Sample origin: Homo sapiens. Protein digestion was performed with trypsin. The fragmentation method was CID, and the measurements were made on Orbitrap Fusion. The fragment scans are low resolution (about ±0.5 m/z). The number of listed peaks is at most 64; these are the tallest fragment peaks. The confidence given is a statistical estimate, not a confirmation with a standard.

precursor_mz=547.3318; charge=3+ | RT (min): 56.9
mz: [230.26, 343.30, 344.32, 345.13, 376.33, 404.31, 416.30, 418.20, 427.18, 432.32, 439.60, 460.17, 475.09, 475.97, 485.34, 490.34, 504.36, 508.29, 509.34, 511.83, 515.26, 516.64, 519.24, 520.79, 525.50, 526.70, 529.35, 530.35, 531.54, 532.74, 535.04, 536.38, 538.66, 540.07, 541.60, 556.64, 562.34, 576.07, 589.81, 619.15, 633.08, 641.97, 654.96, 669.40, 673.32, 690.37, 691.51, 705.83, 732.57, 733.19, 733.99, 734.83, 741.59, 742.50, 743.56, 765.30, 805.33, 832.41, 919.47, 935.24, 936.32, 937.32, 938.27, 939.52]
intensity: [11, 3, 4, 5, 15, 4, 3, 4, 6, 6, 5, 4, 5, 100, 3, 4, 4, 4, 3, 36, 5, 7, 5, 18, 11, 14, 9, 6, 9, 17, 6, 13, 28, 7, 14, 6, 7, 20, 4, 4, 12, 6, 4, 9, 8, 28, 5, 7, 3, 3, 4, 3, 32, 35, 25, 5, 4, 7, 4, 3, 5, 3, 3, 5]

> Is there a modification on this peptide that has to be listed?
Yes, it bears a TMT 6/10/11-plex tag on the N-terminus, a TMT 6/10/11-plex tag on K1 and a TMT 6/10/11-plex tag on K7.

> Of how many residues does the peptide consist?
Residue count: 7.

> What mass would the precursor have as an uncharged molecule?
Neutral mass: 1638.974 Da; formula: (m/z − 1.00728) × 3.

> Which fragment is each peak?
- 376.33: y1
- 475.97: b4(2+)
- 541.60: prec-18(3+)
- 562.34: y2
- 633.08: b6(2+)
- 673.32: y3-17
- 690.37: y3
- 691.51: y3 M+1
- 805.33: y4

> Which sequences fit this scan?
{"[+229.1629]-K[+229.1629]TFDQWK[+229.1629]": "95%"}

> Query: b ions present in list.
b4 and b6.

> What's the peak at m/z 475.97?
The signal at m/z 475.97 is annotated b4(2+): the first 4 residues (KTFD), charge 2+.